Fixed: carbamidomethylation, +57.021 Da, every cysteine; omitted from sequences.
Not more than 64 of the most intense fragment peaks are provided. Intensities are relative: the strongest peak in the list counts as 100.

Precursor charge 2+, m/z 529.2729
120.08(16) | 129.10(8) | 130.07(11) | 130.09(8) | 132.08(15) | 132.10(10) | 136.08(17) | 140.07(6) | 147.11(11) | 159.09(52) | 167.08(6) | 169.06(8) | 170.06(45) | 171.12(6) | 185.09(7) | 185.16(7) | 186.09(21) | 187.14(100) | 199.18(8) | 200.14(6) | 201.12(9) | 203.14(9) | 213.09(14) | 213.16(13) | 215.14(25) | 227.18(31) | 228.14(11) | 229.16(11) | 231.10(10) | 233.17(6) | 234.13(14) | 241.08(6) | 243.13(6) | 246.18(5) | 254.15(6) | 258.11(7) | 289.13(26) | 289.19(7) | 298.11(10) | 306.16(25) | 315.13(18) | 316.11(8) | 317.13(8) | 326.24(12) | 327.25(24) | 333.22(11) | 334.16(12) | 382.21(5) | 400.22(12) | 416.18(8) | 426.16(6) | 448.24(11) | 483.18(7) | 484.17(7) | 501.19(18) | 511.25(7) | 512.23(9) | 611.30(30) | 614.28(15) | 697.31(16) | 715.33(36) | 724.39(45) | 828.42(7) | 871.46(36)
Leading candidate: WFIYDSVK
Match confidence: confident, 99%
Modified residues: none
Calculated monoisotopic mass: 1056.5280 Da
Mass error: +3.0 ppm
Bond coverage: 7 of 7
Measured neutral mass: 1056.531 Da
Assignments: 159.09: W immonium | 724.39: y6+ | 871.46: y7+ | 611.30: y5+ | 306.16: a2+ | 136.08: Y immonium | 120.08: F immonium | 334.16: b2+ | 333.22: y3+ | 229.16: y2-NH3+ | 448.24: y4+ | 147.11: y1+ | 129.10: y1-H2O+ | 130.09: y1-NH3+ | 246.18: y2+

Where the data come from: Taxon: Danio rerio. Digestion protease: trypsin. Measured on Orbitrap Exploris 480 (HCD).